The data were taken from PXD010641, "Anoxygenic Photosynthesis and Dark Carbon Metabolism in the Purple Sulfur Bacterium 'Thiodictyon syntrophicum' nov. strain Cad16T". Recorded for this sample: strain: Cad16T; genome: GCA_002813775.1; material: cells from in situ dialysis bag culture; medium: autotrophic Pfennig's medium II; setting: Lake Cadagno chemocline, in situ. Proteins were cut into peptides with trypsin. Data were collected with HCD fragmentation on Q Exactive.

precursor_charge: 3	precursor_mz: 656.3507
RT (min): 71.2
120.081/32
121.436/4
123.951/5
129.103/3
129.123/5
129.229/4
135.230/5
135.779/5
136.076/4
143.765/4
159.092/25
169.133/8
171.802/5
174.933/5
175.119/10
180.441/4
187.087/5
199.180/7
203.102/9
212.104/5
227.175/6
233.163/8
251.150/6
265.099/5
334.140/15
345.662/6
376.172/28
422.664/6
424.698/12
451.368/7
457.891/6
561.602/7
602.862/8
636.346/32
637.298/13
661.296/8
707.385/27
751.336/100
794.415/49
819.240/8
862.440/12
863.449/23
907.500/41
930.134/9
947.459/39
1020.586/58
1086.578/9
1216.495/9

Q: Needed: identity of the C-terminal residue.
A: Arginine [R].

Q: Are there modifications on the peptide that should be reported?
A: No.

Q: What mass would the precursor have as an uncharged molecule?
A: Mass (neutral) 1966.030 Da, computed as (m/z − 1.00728) × 3.

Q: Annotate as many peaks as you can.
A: 751.336 b6, 1020.586 y9, 794.415 y7, 907.500 y8, 947.459 b8, 120.081 F immonium, 636.346 y5, 376.172 b6++, 707.385 y6, 637.298 b5, 424.698 b7++, 175.119 y1, 199.180 int. LL-CO, 251.150 b2, 227.175 int. LL, 212.104 int. NP

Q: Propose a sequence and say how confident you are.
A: HLEQENPVLLSAVQSFR
Conf.: near certain, 99%
Alternatives: n/a

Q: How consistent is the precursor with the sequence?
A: The computed m/z is 656.3497; the error is therefore +1.5 ppm.